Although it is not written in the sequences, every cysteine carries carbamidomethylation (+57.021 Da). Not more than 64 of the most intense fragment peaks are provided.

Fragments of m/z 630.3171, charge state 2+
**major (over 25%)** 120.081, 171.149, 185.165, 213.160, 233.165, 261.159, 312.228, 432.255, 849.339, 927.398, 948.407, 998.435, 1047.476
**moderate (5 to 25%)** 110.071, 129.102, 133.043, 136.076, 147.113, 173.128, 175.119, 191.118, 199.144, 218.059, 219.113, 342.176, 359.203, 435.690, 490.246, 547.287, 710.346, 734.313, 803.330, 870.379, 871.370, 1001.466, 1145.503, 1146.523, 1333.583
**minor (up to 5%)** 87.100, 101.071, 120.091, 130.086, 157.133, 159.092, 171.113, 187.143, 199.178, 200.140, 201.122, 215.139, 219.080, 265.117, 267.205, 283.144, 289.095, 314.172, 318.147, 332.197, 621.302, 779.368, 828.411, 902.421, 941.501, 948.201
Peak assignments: 171.149 is int. VV-CO | 175.119 is y1+ | 185.165 is a2+ | 199.144 is int. VV | 213.160 is b2+ | 312.228 is b3+ | 314.172 is int. VVD | 342.176 is y3-NH3+ | 359.203 is y3+ | 490.246 is y4+ | 734.313 is y6+ | 849.339 is y7+ | 948.407 is y8+ | 1047.476 is y9+
Possible peptides:
* IVVVDS[+27.9949]EMPSR [90%]
Precursor error: -2.5 ppm | Residues the ladder does not order: I1-V2, S6-E7, P9-S10

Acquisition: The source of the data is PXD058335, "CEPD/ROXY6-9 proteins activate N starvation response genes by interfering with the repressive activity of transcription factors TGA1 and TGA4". The analysed material came from Arabidopsis thaliana. Protein cleavage by trypsin. For these measurements the instrument was Q Exactive HF. Note that fragments of known charge are reported as if singly charged.